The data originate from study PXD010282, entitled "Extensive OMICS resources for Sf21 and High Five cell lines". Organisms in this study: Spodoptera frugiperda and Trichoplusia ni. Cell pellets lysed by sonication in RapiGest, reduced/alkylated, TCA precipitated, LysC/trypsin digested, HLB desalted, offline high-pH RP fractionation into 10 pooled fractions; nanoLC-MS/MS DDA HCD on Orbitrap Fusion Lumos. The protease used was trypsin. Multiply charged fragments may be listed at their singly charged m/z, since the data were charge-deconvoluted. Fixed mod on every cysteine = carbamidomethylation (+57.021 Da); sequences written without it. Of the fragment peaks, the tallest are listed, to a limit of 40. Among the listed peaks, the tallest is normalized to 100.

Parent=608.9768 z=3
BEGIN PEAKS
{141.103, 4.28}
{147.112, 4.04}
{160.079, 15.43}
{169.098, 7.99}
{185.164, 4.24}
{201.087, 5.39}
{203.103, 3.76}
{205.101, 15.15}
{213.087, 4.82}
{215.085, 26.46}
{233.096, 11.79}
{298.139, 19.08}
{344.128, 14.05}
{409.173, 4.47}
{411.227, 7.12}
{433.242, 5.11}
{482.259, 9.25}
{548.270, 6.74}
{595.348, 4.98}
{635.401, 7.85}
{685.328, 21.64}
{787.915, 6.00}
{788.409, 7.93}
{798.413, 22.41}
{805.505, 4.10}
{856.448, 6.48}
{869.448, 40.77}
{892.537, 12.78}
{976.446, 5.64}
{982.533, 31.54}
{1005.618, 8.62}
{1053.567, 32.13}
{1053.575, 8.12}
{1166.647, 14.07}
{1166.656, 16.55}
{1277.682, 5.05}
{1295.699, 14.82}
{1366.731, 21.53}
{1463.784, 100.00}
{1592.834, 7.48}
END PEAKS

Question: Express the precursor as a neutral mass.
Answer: 1823.909 Da. Working: subtract the proton mass 1.00728 from the m/z, then multiply by 3.

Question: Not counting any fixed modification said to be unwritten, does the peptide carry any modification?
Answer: No, there is none to report.

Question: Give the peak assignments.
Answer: 147.112 [y1 +K], 433.242 [y5], 548.270 [y6 +D], 685.328 [y7 +H], 798.413 [y8 +L], 869.448 [y9 +A], 982.533 [y10 +L], 1053.567 [y11 +A], 1166.656 [y12 +L], 1295.699 [y13 +E], 1366.731 [y14 +A], 1463.784 [y15 +P], 1592.834 [y16 +E], 233.096 [b2 +MT], 1277.682 [y13-18], 787.915 [y16-18^2], 788.409 [y16-17^2], 215.085 [b2-18], 344.128 [b3-18], 205.101 [a2], 141.103 [PA-28 internal], 169.098 [PA internal], 201.087 [AE internal], 298.139 [EPA internal], 411.227 [PAEL internal], 482.259 [PAELA internal], 595.348 [PAELAL internal]

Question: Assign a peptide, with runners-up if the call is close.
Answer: MTEPAELALALHDASGAK [0.99]

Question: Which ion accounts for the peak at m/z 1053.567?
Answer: For m/z 1053.567, the assignment is y11: the last 11 residues (ALALHDASGAK), charge 1+.

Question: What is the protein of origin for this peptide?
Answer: Dedicator of cytokinesis protein 1 isoform X1 (LOC113495489, A0A7E5VP45, Trichoplusia ni), residues 229 to 246.

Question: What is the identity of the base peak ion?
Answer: m/z 1463.784 is due to y15, that is, the last 15 residues (PAELALALHDASGAK), charge 1+.